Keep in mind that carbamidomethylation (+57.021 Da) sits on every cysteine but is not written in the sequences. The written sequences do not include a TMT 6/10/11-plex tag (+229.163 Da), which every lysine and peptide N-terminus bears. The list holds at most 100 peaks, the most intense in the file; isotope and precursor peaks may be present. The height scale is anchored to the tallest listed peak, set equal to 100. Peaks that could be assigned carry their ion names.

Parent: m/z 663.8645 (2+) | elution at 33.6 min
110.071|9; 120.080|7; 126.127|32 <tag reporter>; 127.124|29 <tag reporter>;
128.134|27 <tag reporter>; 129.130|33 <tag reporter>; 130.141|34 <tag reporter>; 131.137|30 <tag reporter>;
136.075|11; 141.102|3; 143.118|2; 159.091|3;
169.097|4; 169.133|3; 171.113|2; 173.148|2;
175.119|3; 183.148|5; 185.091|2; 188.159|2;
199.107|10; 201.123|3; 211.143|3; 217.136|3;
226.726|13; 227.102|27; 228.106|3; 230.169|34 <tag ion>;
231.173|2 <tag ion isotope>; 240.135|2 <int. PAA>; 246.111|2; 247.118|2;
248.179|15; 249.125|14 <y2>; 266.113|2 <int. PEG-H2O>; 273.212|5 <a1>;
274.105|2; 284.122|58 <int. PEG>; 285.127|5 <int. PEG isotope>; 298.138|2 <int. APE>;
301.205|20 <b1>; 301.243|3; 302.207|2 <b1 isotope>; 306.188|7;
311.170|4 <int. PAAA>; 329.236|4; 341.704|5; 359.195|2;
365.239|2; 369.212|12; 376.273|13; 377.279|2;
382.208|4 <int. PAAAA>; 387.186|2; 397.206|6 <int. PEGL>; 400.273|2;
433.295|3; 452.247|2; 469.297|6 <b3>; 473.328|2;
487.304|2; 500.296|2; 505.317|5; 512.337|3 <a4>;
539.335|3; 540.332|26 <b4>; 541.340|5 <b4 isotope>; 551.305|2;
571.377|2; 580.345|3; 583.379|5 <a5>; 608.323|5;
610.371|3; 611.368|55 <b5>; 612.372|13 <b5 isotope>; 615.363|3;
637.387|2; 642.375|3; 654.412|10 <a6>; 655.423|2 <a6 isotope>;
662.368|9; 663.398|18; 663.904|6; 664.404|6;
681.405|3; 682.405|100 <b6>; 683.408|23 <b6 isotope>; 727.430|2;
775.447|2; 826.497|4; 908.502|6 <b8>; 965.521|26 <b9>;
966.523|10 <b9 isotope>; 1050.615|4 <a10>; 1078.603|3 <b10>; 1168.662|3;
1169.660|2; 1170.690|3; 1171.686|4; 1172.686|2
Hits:
- APAAAAPEGLMV: confident
Formula: C56[13C]4H100N13[15N]O17S; Calculated mass: 1325.7216 Da; Neutral mass: 1325.714 Da; Residues whose order the peaks leave open: P2-A3, P7-E8, M11-V12

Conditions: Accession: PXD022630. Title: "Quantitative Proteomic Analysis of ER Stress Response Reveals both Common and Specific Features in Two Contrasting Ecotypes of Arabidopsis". Sampled organism(s): Arabidopsis thaliana. Conditions of this sample: material: whole seedlings. Protease for the digest: trypsin. The peptide ions were fragmented by HCD; the mass spectrometer was Q Exactive.